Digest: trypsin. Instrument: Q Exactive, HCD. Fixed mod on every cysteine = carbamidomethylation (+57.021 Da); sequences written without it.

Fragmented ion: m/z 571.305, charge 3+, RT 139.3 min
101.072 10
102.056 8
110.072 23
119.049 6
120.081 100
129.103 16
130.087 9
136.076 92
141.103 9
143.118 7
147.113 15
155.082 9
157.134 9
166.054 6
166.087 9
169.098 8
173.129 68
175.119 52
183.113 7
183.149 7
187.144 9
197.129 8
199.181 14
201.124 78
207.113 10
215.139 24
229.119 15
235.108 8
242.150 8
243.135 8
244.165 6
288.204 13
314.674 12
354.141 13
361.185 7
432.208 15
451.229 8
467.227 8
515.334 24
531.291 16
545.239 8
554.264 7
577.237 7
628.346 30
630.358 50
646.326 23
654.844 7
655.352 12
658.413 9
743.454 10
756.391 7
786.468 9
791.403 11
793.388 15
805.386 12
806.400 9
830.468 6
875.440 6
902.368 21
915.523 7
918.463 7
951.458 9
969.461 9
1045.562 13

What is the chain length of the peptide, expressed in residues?
15 residues.

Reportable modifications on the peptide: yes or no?
Yes; deamidation on N11.

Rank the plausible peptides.
SLDTHITNSLN(+0.98)NIIR 0.95

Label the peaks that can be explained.
110.072 is imm(H) | 173.129 is a2 | 175.119 is y1 | 183.113 is b2-H2O | 201.124 is b2 | 288.204 is y2 | 354.141 is int(DTH) | 467.227 is int(LDTH) | 515.334 is y4 | 554.264 is b5 | 630.358 is y5 | 743.454 is y6 | 756.391 is y13++ | 830.468 is y7 | 951.458 is b9-H2O | 969.461 is b9 | 1045.562 is y9

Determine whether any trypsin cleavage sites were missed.
Missed sites: 0.

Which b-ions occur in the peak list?
b2, b5 and b9.